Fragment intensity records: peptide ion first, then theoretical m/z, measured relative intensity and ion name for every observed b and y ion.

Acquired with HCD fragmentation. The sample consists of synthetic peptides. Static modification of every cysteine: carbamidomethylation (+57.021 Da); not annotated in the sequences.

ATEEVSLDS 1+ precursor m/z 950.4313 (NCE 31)
173.092 28 b2
221.077 13 y2
302.135 24 b3
421.193 14 y4
431.177 100 b4
530.246 30 b5
617.278 20 b6

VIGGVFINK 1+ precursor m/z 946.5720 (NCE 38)
147.113 16 y1
213.160 39 b2
261.156 100 y2
270.181 9 b3
327.203 80 b4
374.240 24 y3
426.271 20 b5
521.308 21 y4
573.340 7 b6
620.377 2 y5
734.420 5 y7

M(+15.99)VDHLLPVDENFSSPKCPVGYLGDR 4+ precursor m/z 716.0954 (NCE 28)
175.119 13 y1
230.629 2 y4^2+
306.644 3 b5^2+
312.161 20 y5^2+
347.167 24 y3
363.186 7 b6^2+
411.713 13 b7^2+
438.732 9 y8^2+
460.251 25 y4
461.247 8 b8^2+
499.197 9 b4
518.760 9 b9^2+
582.795 5 y10^2+
583.282 7 b10^2+
612.281 23 b5
623.315 13 y5
631.322 28 y11^2+
640.303 5 b11^2+
674.838 18 y12^2+
680.336 100 y6
713.005 12 y19^3+
713.837 13 b12^2+
718.354 42 y13^2+
725.365 97 b6
757.353 2 b13^2+
779.405 6 y7
791.888 20 y14^2+
822.418 2 b7
848.909 13 y15^2+
849.396 14 b15^2+
872.423 1 y23^3+
876.457 27 y8
896.421 1 b24^3+
905.446 5 y24^3+
913.431 7 y16^2+
921.486 13 b8
970.944 14 y17^2+
993.458 17 b17^2+
1020.478 3 y18^2+
1036.488 23 y9
1069.005 5 y19^2+
1120.030 2 b20^2+
1164.583 2 y10
1165.556 9 b10
1261.636 5 y11
1279.599 7 b11
1348.668 2 y12
1600.731 2 b14

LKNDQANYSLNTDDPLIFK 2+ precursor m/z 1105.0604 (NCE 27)
242.186 6 b2
294.181 39 y2
407.265 17 y3
471.256 11 b4
599.315 6 b5
617.402 100 y5
670.352 11 b6
732.429 11 y6
784.395 11 b7
947.458 11 b8
958.473 6 b17^2+
1062.547 17 y9
1147.574 6 b10
1175.631 6 y10
1262.663 28 y11
1425.726 11 y12
1477.692 6 b13
1539.769 11 y13
1592.719 39 b14
1610.806 6 y14
1915.940 6 b17

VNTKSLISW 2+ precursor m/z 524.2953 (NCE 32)
205.097 98 y1
214.119 16 b2
292.129 100 y2
315.166 6 b3
530.293 8 b5
643.377 13 b6
756.461 13 b7
834.472 14 y7
843.493 11 b8
948.515 9 y8

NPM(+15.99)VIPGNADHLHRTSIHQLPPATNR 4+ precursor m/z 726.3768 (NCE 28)
175.119 5 y1
212.103 11 b2
328.180 26 y6^2+
359.138 11 b3
458.207 16 b4
558.299 16 y5
571.291 11 b5
626.678 11 y16^3+
655.352 79 y6
712.357 11 b19^3+
745.721 5 y20^3+
768.436 11 y7
778.072 100 y21^3+
814.442 11 y14^2+
815.767 26 y22^3+
848.790 11 y23^3+
896.495 11 y8
939.514 11 y16^2+
1166.604 11 y21^2+